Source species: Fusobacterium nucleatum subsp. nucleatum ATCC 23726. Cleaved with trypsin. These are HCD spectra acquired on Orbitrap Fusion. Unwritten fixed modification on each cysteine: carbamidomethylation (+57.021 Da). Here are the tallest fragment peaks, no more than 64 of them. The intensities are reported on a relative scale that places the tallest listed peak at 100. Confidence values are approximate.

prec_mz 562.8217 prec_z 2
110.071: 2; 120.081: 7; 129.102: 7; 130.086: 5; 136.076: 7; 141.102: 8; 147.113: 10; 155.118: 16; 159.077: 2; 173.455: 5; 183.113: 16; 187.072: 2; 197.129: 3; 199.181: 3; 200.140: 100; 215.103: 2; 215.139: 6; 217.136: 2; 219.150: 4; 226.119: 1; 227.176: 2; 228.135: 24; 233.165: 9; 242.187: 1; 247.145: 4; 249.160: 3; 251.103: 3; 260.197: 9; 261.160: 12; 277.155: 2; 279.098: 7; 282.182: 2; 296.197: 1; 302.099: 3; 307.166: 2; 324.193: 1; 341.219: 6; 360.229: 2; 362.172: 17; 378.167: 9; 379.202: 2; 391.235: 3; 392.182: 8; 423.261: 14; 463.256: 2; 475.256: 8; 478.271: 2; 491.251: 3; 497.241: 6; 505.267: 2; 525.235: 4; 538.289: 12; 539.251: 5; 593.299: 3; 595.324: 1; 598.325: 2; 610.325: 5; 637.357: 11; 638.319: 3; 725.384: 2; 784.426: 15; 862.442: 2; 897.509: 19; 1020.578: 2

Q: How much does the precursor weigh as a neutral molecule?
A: 1123.629 Da, from (m/z − 1.00728) × 2.

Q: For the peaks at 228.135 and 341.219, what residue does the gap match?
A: Observed 113.084, residue mass 113.084, matched to leucine or isoleucine (L/I).

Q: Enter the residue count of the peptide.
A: Residue count: 9.

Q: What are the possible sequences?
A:
* NILFVDYLK 99%

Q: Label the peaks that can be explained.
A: 147.113 [y1], 260.197 [y2], 423.261 [y3], 538.289 [y4], 637.357 [y5], 784.426 [y6], 897.509 [y7], 228.135 [b2], 341.219 [b3], 129.102 [y1-18], 130.086 [y1-17], 242.187 [y2-18], 324.193 [b3-17], 200.140 [a2], 199.181 [int IL-28], 215.103 [int VD], 219.150 [int FV-28], 227.176 [int IL], 233.165 [int LF-28], 247.145 [int FV], 249.160 [int YL-28], 251.103 [int DY-28], 261.160 [int LF], 277.155 [int YL], 279.098 [int DY], 360.229 [int LFV], 362.172 [int FVD], 378.167 [int VDY], 392.182 [int DYL], 475.256 [int LFVD], 491.251 [int VDYL], 525.235 [int FVDY], 120.081 [imm. F], 136.076 [imm. Y]

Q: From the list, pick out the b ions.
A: b2 and b3.

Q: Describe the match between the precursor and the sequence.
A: Calculation gives m/z 562.8211, hence an error of +1.0 ppm.